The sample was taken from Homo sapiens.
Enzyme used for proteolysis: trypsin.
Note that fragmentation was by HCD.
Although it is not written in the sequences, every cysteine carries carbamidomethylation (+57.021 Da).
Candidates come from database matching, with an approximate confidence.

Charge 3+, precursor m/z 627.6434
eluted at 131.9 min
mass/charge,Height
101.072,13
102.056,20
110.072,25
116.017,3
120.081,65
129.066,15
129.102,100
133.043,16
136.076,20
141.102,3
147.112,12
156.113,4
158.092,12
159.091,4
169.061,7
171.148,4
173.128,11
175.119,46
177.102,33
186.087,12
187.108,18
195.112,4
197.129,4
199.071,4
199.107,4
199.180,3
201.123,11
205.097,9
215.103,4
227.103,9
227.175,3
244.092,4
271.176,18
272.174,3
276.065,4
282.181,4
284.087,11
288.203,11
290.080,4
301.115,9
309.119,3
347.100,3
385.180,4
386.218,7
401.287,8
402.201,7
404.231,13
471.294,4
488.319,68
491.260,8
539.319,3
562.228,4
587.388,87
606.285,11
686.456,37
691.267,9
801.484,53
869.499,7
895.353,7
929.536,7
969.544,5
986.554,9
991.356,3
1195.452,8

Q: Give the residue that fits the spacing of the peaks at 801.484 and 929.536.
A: A difference of 128.052 is observed; it matches glutamine (Q), residue mass 128.059.

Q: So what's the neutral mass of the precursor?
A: 1879.908 Da, from (m/z − 1.00728) × 3.

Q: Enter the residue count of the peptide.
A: Residue count: 17.

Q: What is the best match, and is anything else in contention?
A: GFKASDCEGQDVVSLLR
Certainty: confident

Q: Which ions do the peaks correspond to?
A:
ion	m/z
imm Q	101.07
imm E	102.06
imm F	120.08
imm C(cam)	133.04
y1-NH3	158.09
internal SL-CO	173.13
y1	175.12
a2	177.10
internal GQ	186.09
internal VS	187.11
internal LL-CO	199.18
internal SL	201.12
b2	205.10
internal DV	215.10
internal LL	227.18
internal QD	244.09
y2-NH3	271.18
internal DC	276.07
y2	288.20
internal CE	290.08
internal GQD	301.12
internal CEG	347.10
b4-H2O	386.22
y3	401.29
b4	404.23
y4-NH3	471.29
y4	488.32
b5	491.26
y5	587.39
b6	606.29
y6	686.46
y7	801.48
b8	895.35
y8	929.54
y9-NH3	969.54
y9	986.55